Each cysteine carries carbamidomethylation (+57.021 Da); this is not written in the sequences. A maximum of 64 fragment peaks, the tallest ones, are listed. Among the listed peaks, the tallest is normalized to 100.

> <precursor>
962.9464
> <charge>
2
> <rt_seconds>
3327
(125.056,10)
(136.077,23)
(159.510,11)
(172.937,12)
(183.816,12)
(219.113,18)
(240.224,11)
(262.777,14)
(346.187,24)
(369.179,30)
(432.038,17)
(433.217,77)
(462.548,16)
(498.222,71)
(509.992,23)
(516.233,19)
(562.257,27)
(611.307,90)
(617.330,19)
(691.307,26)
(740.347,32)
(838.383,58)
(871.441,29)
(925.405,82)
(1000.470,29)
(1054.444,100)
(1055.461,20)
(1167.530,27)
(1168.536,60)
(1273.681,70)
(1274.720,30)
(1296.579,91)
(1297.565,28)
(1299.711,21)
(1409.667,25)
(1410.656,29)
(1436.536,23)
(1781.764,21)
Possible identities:
* EGTVEIELESFEESGNR	0.99
Modifications: none
Formula: C80H125N21O34
Calculated mass: 1923.8698 Da
Mass error: +4.4 ppm
Explained intensity: 63%
From protein: Ras-related protein Rab-41 (RAB41, Q5JT25)
Residues: 203-219
Organism: Homo sapiens
Measured neutral mass: 1923.878 Da
Order not fixed by the main ion series: E1-E5, G15-R17
Fragment assignments: 1054.444 [y9]; 1296.579 [y11]; 611.307 [b6-H2O]; 925.405 [y8]; 433.217 [y4]; 498.222 [b5-H2O]; 838.383 [y7]; 740.347 [b7-H2O]; 369.179 [b4-H2O]; 871.441 [b8]; 1000.470 [b9]; 562.257 [y5]; 1167.530 [y10]; 691.307 [y6]; 1409.667 [y12]; 346.187 [y3]; 516.233 [b5]

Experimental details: Species of origin: Homo sapiens. Proteolytic enzyme: trypsin. MS/MS fragmentation: HCD.